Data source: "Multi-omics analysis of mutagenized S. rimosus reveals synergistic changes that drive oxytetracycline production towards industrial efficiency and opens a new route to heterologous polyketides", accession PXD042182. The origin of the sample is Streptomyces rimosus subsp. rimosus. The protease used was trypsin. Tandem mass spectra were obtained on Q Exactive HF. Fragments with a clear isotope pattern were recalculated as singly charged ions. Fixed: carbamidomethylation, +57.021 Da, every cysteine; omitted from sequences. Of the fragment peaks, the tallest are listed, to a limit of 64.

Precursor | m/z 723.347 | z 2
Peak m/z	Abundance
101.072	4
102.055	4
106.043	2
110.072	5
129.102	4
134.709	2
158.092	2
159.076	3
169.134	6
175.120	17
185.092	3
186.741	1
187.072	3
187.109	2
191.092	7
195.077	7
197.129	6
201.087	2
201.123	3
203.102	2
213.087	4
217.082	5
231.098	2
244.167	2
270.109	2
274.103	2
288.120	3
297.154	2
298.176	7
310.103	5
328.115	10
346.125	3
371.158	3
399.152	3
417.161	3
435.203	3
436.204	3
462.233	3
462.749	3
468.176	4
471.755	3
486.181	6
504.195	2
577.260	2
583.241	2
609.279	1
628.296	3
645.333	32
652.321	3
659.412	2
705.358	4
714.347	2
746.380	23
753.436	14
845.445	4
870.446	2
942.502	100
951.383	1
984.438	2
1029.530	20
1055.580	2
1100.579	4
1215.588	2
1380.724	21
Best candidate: ETDASPVTPSATGGR
Est. probability: 0.99
Other candidates: none in contention
Elemental formula: C58H96N18O25 | Monoisotopic mass: 1444.6794 Da | Cleavages seen: 8 of 14 | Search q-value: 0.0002 | Species: Streptomyces rimosus | Neutral mass: 1444.679 Da | Order taken from the database: E1-T2, P9-G14
Fragment matches: 102.055 = a1; 158.092 = y1-NH3; 159.076 = internal AS; 169.134 = internal PV-CO; 175.120 = y1; 185.092 = internal SP; 187.072 = internal DA; 197.129 = internal PV; 201.123 = internal VT; 203.102 = a2; 213.087 = b2-H2O; 217.082 = internal TD; 231.098 = b2; 270.109 = internal TDA-H2O; 274.103 = internal DAS; 288.120 = internal TDA; 298.176 = internal PVT; 328.115 = b3-H2O; 346.125 = b3; 371.158 = internal DASP; 399.152 = b4-H2O; 417.161 = b4; 462.749 = y10-H2O 2+; 471.755 = y10 2+; 486.181 = b5-H2O; 504.195 = b5; 583.241 = b6-H2O; 645.333 = y7; 714.347 = prec-H2O 2+; 746.380 = y8; 845.445 = y9; 942.502 = y10; 1029.530 = y11; 1100.579 = y12; 1215.588 = y13